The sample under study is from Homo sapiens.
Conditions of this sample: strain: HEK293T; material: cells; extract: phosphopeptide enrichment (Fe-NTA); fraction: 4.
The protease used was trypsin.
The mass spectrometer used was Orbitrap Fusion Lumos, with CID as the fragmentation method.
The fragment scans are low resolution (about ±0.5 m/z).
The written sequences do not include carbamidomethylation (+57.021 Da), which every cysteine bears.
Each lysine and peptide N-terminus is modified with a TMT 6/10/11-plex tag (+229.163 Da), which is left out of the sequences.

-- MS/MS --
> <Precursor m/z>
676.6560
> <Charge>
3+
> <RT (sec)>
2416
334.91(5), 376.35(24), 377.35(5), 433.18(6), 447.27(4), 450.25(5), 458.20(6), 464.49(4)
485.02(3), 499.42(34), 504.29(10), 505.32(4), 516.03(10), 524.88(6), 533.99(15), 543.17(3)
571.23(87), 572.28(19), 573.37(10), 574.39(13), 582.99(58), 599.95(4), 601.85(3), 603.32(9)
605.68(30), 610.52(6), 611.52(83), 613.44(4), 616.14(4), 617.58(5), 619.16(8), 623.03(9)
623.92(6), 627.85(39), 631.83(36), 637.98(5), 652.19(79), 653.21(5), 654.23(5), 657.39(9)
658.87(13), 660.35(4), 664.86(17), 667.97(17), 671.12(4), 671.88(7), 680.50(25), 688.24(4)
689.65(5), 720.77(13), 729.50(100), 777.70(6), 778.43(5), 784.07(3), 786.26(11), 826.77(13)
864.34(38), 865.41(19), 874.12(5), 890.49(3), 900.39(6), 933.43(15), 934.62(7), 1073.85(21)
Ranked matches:
#1 GGNLPPVS(ph)PNDS(ph)GAK [99%]
Modifications: phosphorylation on S8 and phosphorylation on S12; Molecular formula: C75[13C]8H138N20[15N]2O32P2; Theoretical neutral mass: 2026.9532 Da; Matched intensity: 53%; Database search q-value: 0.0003; Source protein: Protein TASOR (TASOR, Q9UK61); Position in protein: 1096-1110; Taxon: Homo sapiens
Annotation: 376.35 -> y1, 447.27 -> y2, 504.29 -> y3, 786.26 -> y5, 900.39 -> y6, 499.42 -> y7(2+), 582.99 -> y8(2+), 729.50 -> y11(2+), 458.20 -> b3, 571.23 -> b4, 864.34 -> b7, 826.77 -> b14(2+), 688.24 -> y5-H3PO4, 450.25 -> y7-H3PO4(2+), 533.99 -> y8-H3PO4(2+), 933.43 -> b8-H3PO4, 516.03 -> b9-H3PO4(2+) or b8(2+), 631.83 -> y10-H3PO4(2+) or y9(2+), 680.50 -> y11-H3PO4(2+) or y10(2+), 377.35 -> y1 13C, 505.32 -> y3 13C, 572.28 -> b4 13C, 865.41 -> b7 13C, 934.62 -> b8-H3PO4 13C